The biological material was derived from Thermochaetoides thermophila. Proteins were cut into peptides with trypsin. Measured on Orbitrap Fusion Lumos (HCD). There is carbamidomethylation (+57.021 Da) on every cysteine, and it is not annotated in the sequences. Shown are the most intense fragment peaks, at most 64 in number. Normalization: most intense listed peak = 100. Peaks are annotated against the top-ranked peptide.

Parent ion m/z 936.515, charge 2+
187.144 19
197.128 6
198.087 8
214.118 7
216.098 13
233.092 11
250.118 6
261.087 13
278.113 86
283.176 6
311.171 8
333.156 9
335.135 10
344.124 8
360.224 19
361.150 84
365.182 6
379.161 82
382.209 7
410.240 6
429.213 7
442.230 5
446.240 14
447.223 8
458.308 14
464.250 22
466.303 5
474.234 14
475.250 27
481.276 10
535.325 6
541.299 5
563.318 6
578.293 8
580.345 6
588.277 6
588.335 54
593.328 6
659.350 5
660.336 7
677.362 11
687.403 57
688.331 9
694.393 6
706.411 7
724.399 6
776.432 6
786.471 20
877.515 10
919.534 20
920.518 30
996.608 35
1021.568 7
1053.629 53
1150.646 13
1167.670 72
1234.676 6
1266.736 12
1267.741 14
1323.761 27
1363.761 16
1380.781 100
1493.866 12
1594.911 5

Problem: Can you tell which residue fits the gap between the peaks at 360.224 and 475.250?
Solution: The gap is 115.026, which matches aspartate (D), residue mass 115.027.

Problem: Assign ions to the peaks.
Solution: 1380.781 [y14] | 278.113 [b2] | 361.150 [b3-H2O] | 379.161 [b3] | 1167.670 [y11] | 687.403 [y6] | 588.335 [y5] | 1053.629 [y10] | 996.608 [y9] | 1323.761 [y13] | 475.250 [y4] | 786.471 [y7] | 360.224 [y3] | 1363.761 [y14-NH3] | 474.234 [b4-H2O] | 1267.741 [y12 iso1] | 216.098 [internal-NT] | 1150.646 [y11-NH3] | 261.087 [b2-NH3] | 1493.866 [y15] | 1266.736 [y12] | 688.331 [b7-NH3] | 198.087 [internal-NT-H2O] | 214.118 [internal-VN] | 382.209 [internal-NGPL] | 250.118 [a2] | 588.277 [b6-H2O] | 442.230 [internal-VLDN] | 1594.911 [y16]

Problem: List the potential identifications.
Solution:
* YNTIGGVNGPLVVLDNVK (confidence 99%)

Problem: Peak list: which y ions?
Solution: y3, y4, y5, y6, y7, y9, y10, y11, y12, y13, y14, y15 and y16.

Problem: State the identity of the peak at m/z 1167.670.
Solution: The ion observed at m/z 1167.670 is y11. It represents the last 11 residues (NGPLVVLDNVK), charge 1+.

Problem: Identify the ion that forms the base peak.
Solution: m/z 1380.781 is labelled y14, which refers to the last 14 residues (GGVNGPLVVLDNVK), charge 1+.

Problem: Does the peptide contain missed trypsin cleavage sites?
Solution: It has none.